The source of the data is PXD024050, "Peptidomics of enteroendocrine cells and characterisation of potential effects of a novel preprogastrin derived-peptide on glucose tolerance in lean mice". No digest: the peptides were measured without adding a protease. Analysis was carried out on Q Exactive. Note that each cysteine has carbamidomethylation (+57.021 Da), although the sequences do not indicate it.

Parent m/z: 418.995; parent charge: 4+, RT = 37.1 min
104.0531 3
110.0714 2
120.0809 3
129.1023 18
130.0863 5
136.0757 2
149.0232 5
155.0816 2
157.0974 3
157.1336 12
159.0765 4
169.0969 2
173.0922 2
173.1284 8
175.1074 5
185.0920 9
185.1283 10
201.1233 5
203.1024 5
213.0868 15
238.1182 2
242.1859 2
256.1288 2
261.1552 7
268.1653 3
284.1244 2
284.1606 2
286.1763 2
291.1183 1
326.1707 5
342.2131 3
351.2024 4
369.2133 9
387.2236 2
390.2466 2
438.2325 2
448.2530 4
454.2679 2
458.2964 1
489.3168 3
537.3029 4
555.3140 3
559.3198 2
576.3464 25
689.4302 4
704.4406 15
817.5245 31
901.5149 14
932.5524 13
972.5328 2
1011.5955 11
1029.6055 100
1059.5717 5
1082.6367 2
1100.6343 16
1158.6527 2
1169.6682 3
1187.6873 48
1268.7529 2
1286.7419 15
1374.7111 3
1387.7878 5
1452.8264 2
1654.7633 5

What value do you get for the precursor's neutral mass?
1671.951 Da, the result of (m/z minus 1.00728) times 4.

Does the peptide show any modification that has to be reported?
No, nothing to report.

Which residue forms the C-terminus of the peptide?
Lysine (K).

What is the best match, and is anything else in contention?
LATTVSAPDLKSVRSK
Posterior probability: 99%

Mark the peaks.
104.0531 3 unassigned
110.0714 2 unassigned
120.0809 3 unassigned
129.1023 18 y1-H2O
130.0863 5 y1-NH3
136.0757 2 unassigned
149.0232 5 unassigned
155.0816 2 int(AT-H2O)
157.0974 3 unassigned
157.1336 12 a2
159.0765 4 int(SA)
169.0969 2 int(AP)
173.0922 2 int(AT)
173.1284 8 int(TV-CO)
175.1074 5 int(TT-CO)
185.0920 9 int(PD-CO)
185.1283 10 b2
201.1233 5 int(TV)
203.1024 5 int(TT)
213.0868 15 int(PD)
238.1182 2 int(SAP-H2O)
242.1859 2 int(LK)
256.1288 2 int(SAP)
261.1552 7 unassigned
268.1653 3 b3-H2O
284.1244 2 int(APD)
284.1606 2 unassigned
286.1763 2 b3
291.1183 1 unassigned
326.1707 5 int(PDL)
342.2131 3 unassigned
351.2024 4 unassigned
369.2133 9 b4-H2O
387.2236 2 b4
390.2466 2 y3
438.2325 2 unassigned
448.2530 4 unassigned
454.2679 2 int(PDLK)
458.2964 1 unassigned
489.3168 3 y4
537.3029 4 unassigned
555.3140 3 b6-H2O
559.3198 2 y5-NH3
576.3464 25 y5
689.4302 4 unassigned
704.4406 15 y6
817.5245 31 y7
901.5149 14 unassigned
932.5524 13 y8
972.5328 2 unassigned
1011.5955 11 y9-H2O
1029.6055 100 y9
1059.5717 5 unassigned
1082.6367 2 y10-H2O
1100.6343 16 y10
1158.6527 2 unassigned
1169.6682 3 y11-H2O
1187.6873 48 unassigned
1268.7529 2 unassigned
1286.7419 15 y12
1374.7111 3 unassigned
1387.7878 5 y13
1452.8264 2 unassigned
1654.7633 5 unassigned

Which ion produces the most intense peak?
m/z 1029.6055: y9, the last 9 residues (PDLKSVRSK), charge 1+.

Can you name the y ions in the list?
y3, y4, y5, y6, y7, y8, y9, y10, y12 and y13.

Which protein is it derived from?
Microtubule-associated protein 4 (Map4, P27546), residues 896 to 911.